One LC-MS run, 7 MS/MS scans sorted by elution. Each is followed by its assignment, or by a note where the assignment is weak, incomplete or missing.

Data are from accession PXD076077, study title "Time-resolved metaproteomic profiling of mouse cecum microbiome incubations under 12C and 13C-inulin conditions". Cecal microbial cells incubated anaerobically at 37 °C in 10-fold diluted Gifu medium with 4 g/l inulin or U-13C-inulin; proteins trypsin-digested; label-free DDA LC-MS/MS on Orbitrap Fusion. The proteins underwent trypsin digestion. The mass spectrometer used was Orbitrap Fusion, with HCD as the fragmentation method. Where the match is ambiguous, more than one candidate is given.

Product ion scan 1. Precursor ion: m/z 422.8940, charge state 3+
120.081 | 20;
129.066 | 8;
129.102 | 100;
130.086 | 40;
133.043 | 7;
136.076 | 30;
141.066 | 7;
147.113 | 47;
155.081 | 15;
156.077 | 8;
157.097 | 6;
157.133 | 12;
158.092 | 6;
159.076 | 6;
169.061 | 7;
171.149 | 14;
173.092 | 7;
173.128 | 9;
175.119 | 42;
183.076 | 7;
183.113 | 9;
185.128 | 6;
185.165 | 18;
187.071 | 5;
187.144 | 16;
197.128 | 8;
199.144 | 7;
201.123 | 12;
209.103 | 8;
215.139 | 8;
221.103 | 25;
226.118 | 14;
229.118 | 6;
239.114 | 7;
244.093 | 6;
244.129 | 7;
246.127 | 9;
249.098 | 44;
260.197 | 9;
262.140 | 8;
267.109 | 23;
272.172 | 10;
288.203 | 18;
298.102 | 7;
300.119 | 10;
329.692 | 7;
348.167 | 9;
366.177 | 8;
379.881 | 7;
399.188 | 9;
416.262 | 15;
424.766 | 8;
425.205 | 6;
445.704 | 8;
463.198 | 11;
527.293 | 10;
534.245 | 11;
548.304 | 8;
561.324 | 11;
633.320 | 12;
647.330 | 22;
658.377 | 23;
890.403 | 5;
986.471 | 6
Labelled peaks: 147.113 = y1, 260.197 = y2, 561.324 = y5, 658.377 = y6, 329.692 = y6 2+, 379.881 = y10 3+, 267.109 = b2, 366.177 = b3, 129.102 = y1-H2O, 130.086 = y1-NH3, 249.098 = b2-H2O, 348.167 = b3-H2O, 463.198 = b4-H2O, 890.403 = b8-H2O, 445.704 = b8-H2O 2+, 239.114 = a2, 300.119 = internal-PSD, 399.188 = internal-PSDV
Leading candidate: EHVDKPSDVLK (high)
Neutral mass: 1265.660 Da

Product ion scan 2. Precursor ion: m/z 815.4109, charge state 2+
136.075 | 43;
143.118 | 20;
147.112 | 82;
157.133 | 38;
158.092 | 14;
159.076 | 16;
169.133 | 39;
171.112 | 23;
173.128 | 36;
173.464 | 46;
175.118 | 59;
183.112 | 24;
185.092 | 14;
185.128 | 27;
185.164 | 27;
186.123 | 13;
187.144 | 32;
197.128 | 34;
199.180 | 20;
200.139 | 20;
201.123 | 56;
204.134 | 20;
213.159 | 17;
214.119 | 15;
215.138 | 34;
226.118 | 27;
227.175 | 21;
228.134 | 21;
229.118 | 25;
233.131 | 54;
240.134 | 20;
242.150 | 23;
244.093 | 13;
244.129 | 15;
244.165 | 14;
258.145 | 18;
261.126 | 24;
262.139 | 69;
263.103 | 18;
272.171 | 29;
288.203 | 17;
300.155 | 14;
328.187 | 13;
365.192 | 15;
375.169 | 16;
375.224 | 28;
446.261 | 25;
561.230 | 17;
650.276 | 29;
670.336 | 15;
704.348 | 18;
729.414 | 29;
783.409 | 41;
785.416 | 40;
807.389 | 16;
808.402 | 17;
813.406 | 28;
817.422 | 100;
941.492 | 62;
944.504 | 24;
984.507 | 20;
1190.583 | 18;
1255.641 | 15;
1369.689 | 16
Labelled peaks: 147.112 = y1, 262.139 = y2, 375.224 = y3, 446.261 = y4, 729.414 = y7, 941.492 = y9, 1255.641 = y12, 1369.689 = y13, 261.126 = b2, 375.169 = b3, 561.230 = b5, 244.129 = y2-H2O, 197.128 = b2-CH4SO, 233.131 = a2, 783.409 = p-CH4SO 2+, 300.155 = internal-ALD
Leading candidate: M[Oxidation]INGEKPDSPVALDK (high)
Neutral mass: 1628.807 Da

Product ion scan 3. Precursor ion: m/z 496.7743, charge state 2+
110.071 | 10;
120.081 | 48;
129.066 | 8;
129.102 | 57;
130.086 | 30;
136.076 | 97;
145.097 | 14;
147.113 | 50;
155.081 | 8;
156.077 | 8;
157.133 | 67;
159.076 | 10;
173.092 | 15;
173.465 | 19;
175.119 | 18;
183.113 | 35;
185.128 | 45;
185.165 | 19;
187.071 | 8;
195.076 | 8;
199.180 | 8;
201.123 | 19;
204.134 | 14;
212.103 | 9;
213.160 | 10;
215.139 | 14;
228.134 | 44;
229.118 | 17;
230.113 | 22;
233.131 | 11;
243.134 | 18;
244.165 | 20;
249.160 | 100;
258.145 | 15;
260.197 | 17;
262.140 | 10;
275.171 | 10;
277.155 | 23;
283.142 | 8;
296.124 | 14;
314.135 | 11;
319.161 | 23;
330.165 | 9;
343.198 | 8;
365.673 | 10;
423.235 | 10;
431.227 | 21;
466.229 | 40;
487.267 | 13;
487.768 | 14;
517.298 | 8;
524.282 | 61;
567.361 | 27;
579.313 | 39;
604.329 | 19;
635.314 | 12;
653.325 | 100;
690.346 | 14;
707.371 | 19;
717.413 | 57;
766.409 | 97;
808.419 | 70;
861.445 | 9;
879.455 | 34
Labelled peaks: 147.113 = y1, 262.140 = y2, 319.161 = y3, 466.229 = y4, 579.313 = y5, 707.371 = y6, 808.419 = y7, 879.455 = y8, 185.128 = b2, 129.102 = y1-H2O, 130.086 = y1-NH3, 690.346 = y6-NH3, 861.445 = y8-H2O, 431.227 = y8-H2O 2+, 157.133 = a2, 487.768 = p-H2O 2+, 343.198 = internal-TQL, 120.081 = Imm-F
Leading candidate: LATQLFGDK (high)
Neutral mass: 991.534 Da
Likely also present: AGVLETTFR [z=2] - 129.066 = b2, 175.119 = y1, 228.134 = b3, 423.235 = y3, 524.282 = y4, 653.325 = y5, 766.409 = y6

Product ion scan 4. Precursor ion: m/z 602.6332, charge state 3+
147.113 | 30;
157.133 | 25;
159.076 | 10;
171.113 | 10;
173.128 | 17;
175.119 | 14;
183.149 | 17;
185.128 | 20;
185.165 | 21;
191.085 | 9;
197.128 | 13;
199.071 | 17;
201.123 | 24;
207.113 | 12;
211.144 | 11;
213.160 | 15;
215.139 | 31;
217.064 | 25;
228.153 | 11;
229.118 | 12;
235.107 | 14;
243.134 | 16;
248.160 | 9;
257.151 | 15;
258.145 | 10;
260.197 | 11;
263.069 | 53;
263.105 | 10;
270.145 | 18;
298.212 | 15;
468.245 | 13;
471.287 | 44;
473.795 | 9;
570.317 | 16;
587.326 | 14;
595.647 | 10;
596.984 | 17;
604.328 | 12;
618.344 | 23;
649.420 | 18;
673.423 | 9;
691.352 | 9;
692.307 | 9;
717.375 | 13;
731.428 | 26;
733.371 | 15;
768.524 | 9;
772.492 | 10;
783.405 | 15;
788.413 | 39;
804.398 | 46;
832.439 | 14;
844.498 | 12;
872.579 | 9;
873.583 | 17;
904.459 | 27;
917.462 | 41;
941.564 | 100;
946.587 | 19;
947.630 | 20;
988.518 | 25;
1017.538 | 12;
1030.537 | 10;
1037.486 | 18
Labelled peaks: 147.113 = y1, 804.398 = y8, 988.518 = y10, 159.076 = b2
Leading candidate: TGC[Carbamidomethyl]DSLAIAIGTSHGAFK (low)
Neutral mass: 1804.878 Da

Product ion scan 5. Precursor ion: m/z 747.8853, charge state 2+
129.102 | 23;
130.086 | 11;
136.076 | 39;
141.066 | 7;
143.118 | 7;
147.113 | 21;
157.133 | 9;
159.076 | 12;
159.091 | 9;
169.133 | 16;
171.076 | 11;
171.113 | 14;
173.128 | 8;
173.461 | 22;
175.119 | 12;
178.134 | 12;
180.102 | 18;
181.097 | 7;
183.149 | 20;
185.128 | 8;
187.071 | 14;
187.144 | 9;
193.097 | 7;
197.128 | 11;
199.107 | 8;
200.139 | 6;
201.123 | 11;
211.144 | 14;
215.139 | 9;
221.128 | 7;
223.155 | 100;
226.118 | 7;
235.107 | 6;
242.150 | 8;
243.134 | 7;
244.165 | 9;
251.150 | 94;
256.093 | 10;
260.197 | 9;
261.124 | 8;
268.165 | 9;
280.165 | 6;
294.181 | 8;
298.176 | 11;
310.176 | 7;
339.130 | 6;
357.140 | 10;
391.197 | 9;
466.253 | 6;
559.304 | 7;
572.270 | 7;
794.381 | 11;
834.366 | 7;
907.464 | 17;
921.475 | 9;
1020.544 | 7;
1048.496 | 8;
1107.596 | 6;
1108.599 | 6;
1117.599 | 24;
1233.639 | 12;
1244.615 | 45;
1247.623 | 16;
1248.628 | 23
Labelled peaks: 147.113 = y1, 310.176 = y2, 572.270 = y4, 834.366 = y6, 1048.496 = y8, 1244.615 = y10, 251.150 = b2, 129.102 = y1-H2O, 130.086 = y1-NH3, 223.155 = a2, 280.165 = internal-PVT-H2O, 298.176 = internal-PVT, 136.076 = Imm-Y
Leading candidate: HLPVTIFDDFYK (high)
Neutral mass: 1493.756 Da

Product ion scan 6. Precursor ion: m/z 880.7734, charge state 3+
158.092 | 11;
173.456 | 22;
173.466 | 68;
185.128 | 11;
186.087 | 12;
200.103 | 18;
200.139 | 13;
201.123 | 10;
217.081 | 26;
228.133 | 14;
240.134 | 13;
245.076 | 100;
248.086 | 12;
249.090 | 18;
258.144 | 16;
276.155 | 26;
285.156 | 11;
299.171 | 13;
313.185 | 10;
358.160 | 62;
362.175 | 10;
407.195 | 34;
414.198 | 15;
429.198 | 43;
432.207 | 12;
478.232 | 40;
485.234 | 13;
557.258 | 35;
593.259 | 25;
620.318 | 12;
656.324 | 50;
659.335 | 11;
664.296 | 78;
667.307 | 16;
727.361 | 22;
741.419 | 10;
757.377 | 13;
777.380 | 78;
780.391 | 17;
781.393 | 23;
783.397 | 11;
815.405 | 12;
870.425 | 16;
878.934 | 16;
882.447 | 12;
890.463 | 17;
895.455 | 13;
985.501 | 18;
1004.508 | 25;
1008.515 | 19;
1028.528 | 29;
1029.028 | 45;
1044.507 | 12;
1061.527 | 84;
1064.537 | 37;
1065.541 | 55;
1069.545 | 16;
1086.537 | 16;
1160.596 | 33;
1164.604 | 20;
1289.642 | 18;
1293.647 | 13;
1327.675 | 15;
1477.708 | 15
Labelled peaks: 620.318 = y5, 757.377 = y6, 1086.537 = y9, 1327.675 = y12, 878.934 = y16 2+, 1028.528 = y19 2+, 186.087 = b2, 870.425 = y16-NH3 2+, 158.092 = a2, 1029.028 = y19 2+ isotope
Leading candidate: NANDGISLVQTAEGALTEVHSMLNR (fairly high)
Neutral mass: 2639.298 Da

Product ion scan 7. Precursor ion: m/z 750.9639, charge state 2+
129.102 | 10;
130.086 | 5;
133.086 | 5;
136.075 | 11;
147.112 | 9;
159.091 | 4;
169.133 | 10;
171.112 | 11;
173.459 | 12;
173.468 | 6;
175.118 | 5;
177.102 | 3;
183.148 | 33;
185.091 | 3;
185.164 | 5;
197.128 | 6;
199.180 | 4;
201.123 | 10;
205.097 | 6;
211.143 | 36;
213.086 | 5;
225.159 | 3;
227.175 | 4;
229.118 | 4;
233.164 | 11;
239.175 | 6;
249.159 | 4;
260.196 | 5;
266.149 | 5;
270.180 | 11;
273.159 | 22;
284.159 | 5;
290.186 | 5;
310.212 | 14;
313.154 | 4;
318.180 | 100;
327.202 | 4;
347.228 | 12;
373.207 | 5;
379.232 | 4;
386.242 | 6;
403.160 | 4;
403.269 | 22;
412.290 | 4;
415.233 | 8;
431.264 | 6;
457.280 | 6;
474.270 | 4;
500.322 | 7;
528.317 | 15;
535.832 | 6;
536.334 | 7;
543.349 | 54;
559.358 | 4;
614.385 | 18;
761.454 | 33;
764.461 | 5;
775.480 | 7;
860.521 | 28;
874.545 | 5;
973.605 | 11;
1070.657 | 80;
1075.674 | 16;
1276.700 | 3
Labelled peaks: 147.112 = y1, 260.196 = y2, 347.228 = y3, 543.349 = y5, 614.385 = y6, 761.454 = y7, 860.521 = y8, 973.605 = y9, 1070.657 = y10, 535.832 = y10 2+, 171.112 = b2, 318.180 = b3, 431.264 = b4, 528.317 = b5, 129.102 = y1-H2O, 130.086 = y1-NH3, 290.186 = a3, 403.269 = a4, 500.322 = a5, 169.133 = internal-PV-CO, 177.102 = internal-GF-CO, 183.148 = internal-LP-CO, 197.128 = internal-PV, 201.123 = internal-SL, 205.097 = internal-GF, 211.143 = internal-LP, 266.149 = internal-PVS-H2O, 284.159 = internal-PVS, 310.212 = internal-PLV, 415.233 = internal-GFLP, 457.280 = internal-PLVF, 536.334 = y10 2+ isotope
Leading candidate: LGFLPLVFAPVSLK (high)
Neutral mass: 1499.913 Da